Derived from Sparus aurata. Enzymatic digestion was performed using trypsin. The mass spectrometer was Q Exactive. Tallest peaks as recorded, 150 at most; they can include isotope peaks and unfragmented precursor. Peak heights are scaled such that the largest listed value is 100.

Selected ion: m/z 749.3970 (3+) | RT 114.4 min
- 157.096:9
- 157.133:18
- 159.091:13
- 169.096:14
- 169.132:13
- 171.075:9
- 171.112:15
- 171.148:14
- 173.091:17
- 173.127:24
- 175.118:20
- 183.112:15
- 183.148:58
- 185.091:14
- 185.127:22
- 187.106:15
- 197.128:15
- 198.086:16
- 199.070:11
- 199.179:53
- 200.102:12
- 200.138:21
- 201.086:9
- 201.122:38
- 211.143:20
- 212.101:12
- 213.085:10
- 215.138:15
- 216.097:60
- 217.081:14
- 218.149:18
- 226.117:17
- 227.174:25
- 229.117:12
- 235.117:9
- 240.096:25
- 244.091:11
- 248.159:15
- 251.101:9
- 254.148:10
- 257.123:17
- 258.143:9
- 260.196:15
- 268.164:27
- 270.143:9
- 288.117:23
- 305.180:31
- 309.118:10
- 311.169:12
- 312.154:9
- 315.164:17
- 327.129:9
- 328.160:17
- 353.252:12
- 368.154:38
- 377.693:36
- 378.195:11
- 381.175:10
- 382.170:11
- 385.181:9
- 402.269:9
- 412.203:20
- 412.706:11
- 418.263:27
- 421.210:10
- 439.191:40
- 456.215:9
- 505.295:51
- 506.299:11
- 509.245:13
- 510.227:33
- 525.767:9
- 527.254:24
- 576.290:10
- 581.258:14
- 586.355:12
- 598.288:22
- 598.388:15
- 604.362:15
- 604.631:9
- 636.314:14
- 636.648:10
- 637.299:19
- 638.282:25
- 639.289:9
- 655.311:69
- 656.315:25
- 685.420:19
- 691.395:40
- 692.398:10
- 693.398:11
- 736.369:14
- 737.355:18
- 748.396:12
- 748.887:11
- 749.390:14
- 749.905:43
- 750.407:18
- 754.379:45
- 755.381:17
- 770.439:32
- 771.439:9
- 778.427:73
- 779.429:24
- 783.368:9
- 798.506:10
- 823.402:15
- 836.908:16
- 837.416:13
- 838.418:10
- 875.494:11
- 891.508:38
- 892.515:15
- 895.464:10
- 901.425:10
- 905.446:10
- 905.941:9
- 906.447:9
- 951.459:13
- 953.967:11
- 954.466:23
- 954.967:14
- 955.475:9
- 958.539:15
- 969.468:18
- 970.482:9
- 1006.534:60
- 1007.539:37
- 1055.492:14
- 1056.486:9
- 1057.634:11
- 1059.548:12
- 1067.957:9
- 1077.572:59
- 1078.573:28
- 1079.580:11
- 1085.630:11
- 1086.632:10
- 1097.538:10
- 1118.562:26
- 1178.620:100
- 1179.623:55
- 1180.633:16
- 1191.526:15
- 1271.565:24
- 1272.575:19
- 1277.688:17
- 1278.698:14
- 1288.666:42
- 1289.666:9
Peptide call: QQQAAAGVSQVTADLSSVSLGTK
Confidence in the match: 90%
PTMs: none; Molecular formula: C93H160N28O36; Theoretical neutral mass: 2245.1550 Da; Mass error: +6.3 ppm; Matched intensity: 54%; Cleavages seen: 20 of 22; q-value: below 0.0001; Protein match: Si:ch211-244b2.4 (si:ch211-244b2.4, A0A671VPP2); Position in protein: 259-281; Protein's organism: Sparus aurata; Observed mass: 2245.169 Da; Order taken from the database: S9-Q10, T22-K23
Fragment assignments:
ion	m/z
int. GV	157.10
int. VS-18	169.10
int. LG	171.11
int. TA	173.09
int. VS	187.11
int. SQ-18	198.09
int. QA	200.10
y4-17(2+)	201.12
int. SQ	216.10
int. DL	229.12
b2-17	240.10
y2	248.16
b2	257.12
int. SLG	258.14
int. TAD	288.12
y3	305.18
int. VSQ	315.16
int. QQA	328.16
b3-17	368.15
b3	385.18
y4	418.26
b4-17	439.19
b4	456.22
y5	505.30
y5 isotope	506.30
b5-18	509.25
b5-17	510.23
b5	527.25
b6-17	581.26
y6-18	586.36
b6	598.29
y6	604.36
b7-18	637.30
b7-17	638.28
b7-17 isotope	639.29
b7	655.31
b7 isotope	656.32
y7	691.40
y7 isotope	692.40
b8-18	736.37
b8-17	737.36
p(3+)	749.39
b8	754.38
b8 isotope	755.38
y8	778.43
y8 isotope	779.43
b9-18	823.40
y9	891.51
y9 isotope	892.52
b10-18	951.46
b10	969.47
y10	1006.53
y10 isotope	1007.54
y22(2+)	1059.55
y11	1077.57
y11 isotope	1078.57
y11 2nd isotope	1079.58
y12	1178.62
y12 isotope	1179.62
y12 2nd isotope	1180.63
y13	1277.69
y13 isotope	1278.70